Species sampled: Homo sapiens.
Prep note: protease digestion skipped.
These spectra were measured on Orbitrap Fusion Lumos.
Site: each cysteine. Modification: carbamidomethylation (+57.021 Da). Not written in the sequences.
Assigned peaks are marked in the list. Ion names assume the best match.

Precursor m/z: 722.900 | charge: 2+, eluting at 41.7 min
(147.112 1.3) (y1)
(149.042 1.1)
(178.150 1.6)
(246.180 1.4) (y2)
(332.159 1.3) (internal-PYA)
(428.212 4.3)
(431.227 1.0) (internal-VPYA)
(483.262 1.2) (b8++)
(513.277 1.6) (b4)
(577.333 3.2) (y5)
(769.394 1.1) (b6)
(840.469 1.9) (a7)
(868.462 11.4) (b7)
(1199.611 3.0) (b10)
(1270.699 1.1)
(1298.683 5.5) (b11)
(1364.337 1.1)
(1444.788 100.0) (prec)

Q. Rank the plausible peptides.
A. RLQDQQVPYAVK, probability 0.99

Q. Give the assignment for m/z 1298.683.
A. m/z 1298.683 is identified as b11, representing the first 11 residues (RLQDQQVPYAV), charge 1+.

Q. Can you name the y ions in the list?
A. y1, y2 and y5.

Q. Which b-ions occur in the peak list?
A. b4, b6, b7, b8, b10 and b11.

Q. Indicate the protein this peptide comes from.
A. Chitinase-3-like protein 2 (CHI3L2, Q15782), residues 318 to 329.